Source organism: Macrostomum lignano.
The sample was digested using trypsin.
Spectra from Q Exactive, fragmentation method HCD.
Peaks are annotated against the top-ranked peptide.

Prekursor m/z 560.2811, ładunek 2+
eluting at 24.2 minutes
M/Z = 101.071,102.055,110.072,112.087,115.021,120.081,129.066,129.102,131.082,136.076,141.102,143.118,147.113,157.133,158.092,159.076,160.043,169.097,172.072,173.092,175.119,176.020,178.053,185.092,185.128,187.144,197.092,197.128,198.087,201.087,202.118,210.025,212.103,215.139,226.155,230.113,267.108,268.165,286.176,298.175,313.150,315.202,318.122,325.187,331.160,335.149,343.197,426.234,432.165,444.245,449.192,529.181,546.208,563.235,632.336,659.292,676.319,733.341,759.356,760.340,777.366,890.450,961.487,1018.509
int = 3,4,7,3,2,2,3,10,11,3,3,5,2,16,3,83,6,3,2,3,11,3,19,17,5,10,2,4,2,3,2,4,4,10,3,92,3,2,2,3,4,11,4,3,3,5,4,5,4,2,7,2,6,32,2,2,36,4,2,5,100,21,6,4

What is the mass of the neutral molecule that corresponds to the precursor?
1118.548 Da [(m/z − 1.00728) × 2].

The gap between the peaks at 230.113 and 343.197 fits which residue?
With a residue mass of 113.084, leucine or isoleucine (L/I) matches the gap of 113.084.

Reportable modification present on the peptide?
Yes. Reportable: carbamidomethylation on C9.

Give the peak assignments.
y1 175.12, y2 335.15, y3 449.19, y4 563.24, y5 676.32, y6 777.37, y7 890.45, y8 961.49, y9 1018.51, b2 159.08, b3 230.11, b4 343.20, b5 444.25, y1-NH3 158.09, y2-NH3 318.12, y3-NH3 432.17, y4-NH3 546.21, y5-NH3 659.29, y6-H2O 759.36, y6-NH3 760.34, b3-H2O 212.10, b4-H2O 325.19, b5-H2O 426.23, a2 131.08, a3 202.12, a4 315.20, internal GA-CO 101.07, internal GA 129.07, internal AI-CO 157.13, internal AI 185.13, internal IT-CO 187.14, internal IT-H2O 197.13, internal IT 215.14, internal AIT-H2O 268.17, internal AIT 286.18, imm R-NH3 112.09

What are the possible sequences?
#1 TGAITLNNC[+57.0215]R (almost certain, 99%)

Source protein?
WSC domain-containing protein (BOX15_Mlig032065g1, A0A267G580), residues 754 to 763; it is shared, with other genes numbering 4.

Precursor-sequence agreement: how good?
Calculated m/z: 560.2824; error: -2.3 ppm.

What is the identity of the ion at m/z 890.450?
The ion observed at m/z 890.450 is y7. It represents the last 7 residues (ITLNNCR), charge 1+.